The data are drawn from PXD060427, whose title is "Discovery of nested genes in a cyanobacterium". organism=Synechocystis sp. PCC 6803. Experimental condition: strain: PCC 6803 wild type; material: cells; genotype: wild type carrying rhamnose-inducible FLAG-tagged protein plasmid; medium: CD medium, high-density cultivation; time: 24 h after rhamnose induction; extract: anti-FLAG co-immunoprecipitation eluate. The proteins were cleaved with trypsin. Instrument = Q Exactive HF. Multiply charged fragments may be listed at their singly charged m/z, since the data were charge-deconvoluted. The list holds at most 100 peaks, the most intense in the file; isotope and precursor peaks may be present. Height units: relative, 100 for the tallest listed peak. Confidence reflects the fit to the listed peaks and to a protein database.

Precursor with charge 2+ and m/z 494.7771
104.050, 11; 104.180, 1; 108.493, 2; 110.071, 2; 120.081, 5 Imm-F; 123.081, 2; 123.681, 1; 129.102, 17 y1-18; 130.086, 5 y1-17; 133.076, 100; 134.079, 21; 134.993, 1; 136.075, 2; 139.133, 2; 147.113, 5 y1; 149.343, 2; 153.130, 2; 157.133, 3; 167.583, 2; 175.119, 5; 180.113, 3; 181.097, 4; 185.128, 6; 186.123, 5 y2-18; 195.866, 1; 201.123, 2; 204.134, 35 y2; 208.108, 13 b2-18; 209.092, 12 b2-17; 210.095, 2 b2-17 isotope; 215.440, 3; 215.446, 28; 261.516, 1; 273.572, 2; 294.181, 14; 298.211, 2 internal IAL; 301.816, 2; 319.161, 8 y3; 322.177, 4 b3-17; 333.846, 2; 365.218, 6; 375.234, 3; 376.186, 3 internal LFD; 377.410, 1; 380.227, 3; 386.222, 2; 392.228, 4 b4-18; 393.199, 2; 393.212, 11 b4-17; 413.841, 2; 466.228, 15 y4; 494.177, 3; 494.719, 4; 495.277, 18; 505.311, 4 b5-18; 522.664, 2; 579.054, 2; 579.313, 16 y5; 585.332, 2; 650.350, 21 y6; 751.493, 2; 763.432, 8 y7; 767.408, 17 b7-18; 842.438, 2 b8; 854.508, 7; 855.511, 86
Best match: QPIALFDGK (confident)
Elemental formula: C46H73N11O13
Intensity explained: 37%
Bond coverage: 7 of 8
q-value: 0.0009
From protein: Bicarbonate transport ATP-binding protein CmpC (cmpC, Q55462)
Location: 622-630
Neutral mass: 987.540 Da